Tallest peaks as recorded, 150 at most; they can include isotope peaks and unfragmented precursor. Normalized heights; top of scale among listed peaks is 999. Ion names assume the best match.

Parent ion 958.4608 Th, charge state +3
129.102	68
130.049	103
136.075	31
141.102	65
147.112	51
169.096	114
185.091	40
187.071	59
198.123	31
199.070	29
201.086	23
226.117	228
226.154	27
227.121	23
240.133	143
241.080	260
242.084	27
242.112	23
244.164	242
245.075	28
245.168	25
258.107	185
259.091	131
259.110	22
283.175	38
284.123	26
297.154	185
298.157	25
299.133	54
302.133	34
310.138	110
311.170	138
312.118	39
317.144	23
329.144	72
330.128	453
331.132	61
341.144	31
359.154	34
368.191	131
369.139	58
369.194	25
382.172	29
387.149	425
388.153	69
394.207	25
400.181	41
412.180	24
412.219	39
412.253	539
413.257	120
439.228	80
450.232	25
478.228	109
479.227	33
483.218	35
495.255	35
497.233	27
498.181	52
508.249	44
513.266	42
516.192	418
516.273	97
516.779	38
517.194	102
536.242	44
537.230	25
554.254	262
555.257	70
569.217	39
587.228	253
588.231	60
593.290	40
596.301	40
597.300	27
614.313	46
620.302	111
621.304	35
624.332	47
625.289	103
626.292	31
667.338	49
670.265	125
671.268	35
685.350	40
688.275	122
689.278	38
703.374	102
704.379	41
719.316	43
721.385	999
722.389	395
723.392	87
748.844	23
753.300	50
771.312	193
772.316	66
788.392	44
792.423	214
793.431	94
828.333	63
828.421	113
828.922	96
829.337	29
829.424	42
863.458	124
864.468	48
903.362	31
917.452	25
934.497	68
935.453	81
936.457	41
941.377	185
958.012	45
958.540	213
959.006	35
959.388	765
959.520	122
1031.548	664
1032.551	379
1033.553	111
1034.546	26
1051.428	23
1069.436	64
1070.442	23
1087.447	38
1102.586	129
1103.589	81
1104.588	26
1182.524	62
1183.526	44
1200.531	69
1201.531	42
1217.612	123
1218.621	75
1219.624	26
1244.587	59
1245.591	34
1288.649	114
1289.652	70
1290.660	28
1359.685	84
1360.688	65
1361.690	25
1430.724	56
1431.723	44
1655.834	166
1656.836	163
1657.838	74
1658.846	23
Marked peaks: 129.102 [y1-H2O] | 130.049 [b1] | 141.102 [internal AP-CO] | 147.112 [y1] | 169.096 [internal AP] | 187.071 [internal GE] | 198.123 [internal PQ-CO] | 201.086 [internal EA] | 226.117 [internal PQ] | 226.154 [y2-H2O] | 227.121 [internal PQ iso1] | 240.133 [internal APA] | 241.080 [b2-H2O] | 242.084 [b2-H2O iso1] | 244.164 [y2] | 245.168 [y2 iso1] | 258.107 [internal EAG] | 259.091 [b2] | 259.110 [internal EAG iso1] | 284.123 [internal DAP] | 297.154 [internal PQA] | 298.157 [internal PQA iso1] | 302.133 [a3] | 310.138 [internal PPD] | 311.170 [internal APAA] | 312.118 [b3-H2O] | 317.144 [internal TTGG] | 329.144 [internal AGEA] | 330.128 [b3] | 331.132 [b3 iso1] | 359.154 [a4] | 368.191 [internal PQAA] | 369.139 [b4-H2O] | 369.194 [internal PQAA iso1] | 387.149 [b4] | 388.153 [b4 iso1] | 412.253 [y4] | 413.257 [y4 iso1] | 439.228 [internal PQAAA] | 478.228 [internal PPDPA] | 479.227 [internal PPDPA iso1] | 498.181 [b5-H2O] | 516.192 [b5] | 516.273 [y11^2] | 516.779 [y11^2 iso1] | 517.194 [b5 iso1] | 554.254 [internal PQAAAD] | 555.257 [internal PQAAAD iso1] | 569.217 [b6-H2O] | 587.228 [b6] | 588.231 [b6 iso1] | 624.332 [y6] | 670.265 [b7-H2O] | 671.268 [b7-H2O iso1] | 688.275 [b7] | 689.278 [b7 iso1] | 703.374 [y7-H2O] | 704.379 [y7-H2O iso1] | 721.385 [y7] | 722.389 [y7 iso1] | 723.392 [y7 iso2] | 771.312 [b8-H2O] | 772.316 [b8-H2O iso1] | 792.423 [y8] | 793.431 [y8 iso1] | 828.333 [b9-H2O] | 828.421 [y18^2] | 828.922 [y18^2 iso1] | 829.337 [b9-H2O iso1] | 829.424 [y18^2 iso2] | 863.458 [y9] | 864.468 [y9 iso1] | 903.362 [b10] | 934.497 [y10] | 1031.548 [y11] | 1032.551 [y11 iso1] | 1033.553 [y11 iso2] | 1087.447 [b12-H2O] | 1102.586 [y12] | 1103.589 [y12 iso1] | 1104.588 [y12 iso2] | 1200.531 [b13-H2O] | 1201.531 [b13-H2O iso1] | 1217.612 [y13] | 1218.621 [y13 iso1] | 1219.624 [y13 iso2] | 1288.649 [y14] | 1289.652 [y14 iso1] | 1290.660 [y14 iso2] | 1359.685 [y15] | 1360.688 [y15 iso1] | 1361.690 [y15 iso2] | 1430.724 [y16] | 1431.723 [y16 iso1] | 1655.834 [y18] | 1656.836 [y18 iso1] | 1657.838 [y18 iso2] | 1658.846 [y18 iso3]
Proposed peptides:
1. [Acetyl]-SEAGEATTGGTTLPQAAADAPAAAPPDPAPK - 99%
Modified residues: acetylation on the N-terminus | Elemental formula: C122H193N33O47 | Share of listed intensity explained: 79% | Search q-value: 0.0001 | Protein's organism: Mus musculus | Observed mass: 2872.361 Da

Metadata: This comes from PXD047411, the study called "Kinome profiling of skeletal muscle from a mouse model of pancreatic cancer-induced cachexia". Sample: Mus musculus. Sample details: strain: C57BL/6J; material: quadriceps muscle; extract: multiplexed kinase inhibitor bead enrichment. Protease for the digest: trypsin. Acquisition: HCD on Q Exactive HF.